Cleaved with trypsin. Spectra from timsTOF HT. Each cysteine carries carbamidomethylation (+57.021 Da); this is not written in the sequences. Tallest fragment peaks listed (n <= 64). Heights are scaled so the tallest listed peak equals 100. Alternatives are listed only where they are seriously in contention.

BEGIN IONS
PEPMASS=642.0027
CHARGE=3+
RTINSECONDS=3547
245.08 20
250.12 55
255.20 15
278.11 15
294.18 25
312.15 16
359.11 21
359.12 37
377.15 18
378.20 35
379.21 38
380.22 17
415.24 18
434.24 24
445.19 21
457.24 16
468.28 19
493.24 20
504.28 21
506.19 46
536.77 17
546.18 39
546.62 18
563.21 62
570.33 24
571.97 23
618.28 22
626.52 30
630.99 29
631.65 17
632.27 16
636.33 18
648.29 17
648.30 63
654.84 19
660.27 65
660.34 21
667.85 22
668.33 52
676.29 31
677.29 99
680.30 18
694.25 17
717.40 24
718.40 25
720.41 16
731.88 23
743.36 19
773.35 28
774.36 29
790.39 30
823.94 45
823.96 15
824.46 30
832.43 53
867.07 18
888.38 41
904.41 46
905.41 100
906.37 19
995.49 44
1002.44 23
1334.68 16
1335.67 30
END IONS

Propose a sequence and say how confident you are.
NYALKPEIYDFIYFK
Probability: 0.99

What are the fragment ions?
250.12: a2; 278.11: b2; 294.18: y2; 457.24: y3; 570.33: y4; 636.33: parent-NH3+++; 667.85: y10++; 717.40: y5; 731.88: y11++; 823.94: y13++; 832.43: y6; 995.49: y7; 1334.68: y10

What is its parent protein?
DUF47 family protein (NEF87_004933, A0ABY6HZ17), residues 170 to 184.

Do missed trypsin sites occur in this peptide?
The peptide contains none.